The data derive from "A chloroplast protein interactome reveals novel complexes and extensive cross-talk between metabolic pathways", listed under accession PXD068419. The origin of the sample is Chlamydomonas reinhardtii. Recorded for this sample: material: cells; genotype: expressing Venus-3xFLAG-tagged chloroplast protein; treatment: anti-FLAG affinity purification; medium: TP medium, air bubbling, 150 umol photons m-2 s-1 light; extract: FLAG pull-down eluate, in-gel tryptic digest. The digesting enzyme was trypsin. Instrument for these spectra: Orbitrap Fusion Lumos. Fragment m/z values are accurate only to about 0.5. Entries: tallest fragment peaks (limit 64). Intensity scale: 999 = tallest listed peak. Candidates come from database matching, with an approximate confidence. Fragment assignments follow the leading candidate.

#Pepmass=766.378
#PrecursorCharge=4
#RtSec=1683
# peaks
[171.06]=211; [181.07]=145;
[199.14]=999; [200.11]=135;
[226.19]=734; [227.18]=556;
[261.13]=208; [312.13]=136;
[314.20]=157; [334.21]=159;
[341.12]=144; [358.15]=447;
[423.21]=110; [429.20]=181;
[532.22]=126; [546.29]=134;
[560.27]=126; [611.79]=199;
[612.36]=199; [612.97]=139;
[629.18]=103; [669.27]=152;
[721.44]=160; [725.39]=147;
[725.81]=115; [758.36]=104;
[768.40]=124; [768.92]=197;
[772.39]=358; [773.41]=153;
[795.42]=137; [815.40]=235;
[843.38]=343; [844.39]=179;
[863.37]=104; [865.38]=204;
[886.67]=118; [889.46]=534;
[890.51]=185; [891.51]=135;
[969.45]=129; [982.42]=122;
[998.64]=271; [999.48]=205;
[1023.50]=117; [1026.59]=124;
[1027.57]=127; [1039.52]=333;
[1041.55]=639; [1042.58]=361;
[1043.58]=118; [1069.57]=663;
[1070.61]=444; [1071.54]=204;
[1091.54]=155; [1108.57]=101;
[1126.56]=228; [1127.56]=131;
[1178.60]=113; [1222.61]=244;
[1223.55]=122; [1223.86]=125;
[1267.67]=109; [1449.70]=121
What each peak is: 261.13: y2; 358.15: y3; 429.20: y4; 889.46: y8; 1026.59: y9; 1222.61: y11; 611.79: y11^2; 768.40: y14^2; 314.20: b3; 998.64: b9; 1069.57: b10; 1267.67: b12; 969.45: b18^2; 1108.57: y10-NH3; 795.42: b7-H2O; 199.14: a2; 1041.55: a10; 890.51: y8+i; 999.48: b9+i; 1070.61: b10+i; 1223.55: y11+i
Plausible peptides:
- LLSVERDANAPTMESPEPVHPSFEAPKN (0.90)
Backbone bonds with an ion: 12 of 27
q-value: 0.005
Precursor neutral mass: 3061.483 Da
Stretches of unproven order: L1-S3, V4-N9, P11-T12, M13-E14, S15-E17, P21-E24, K27-N28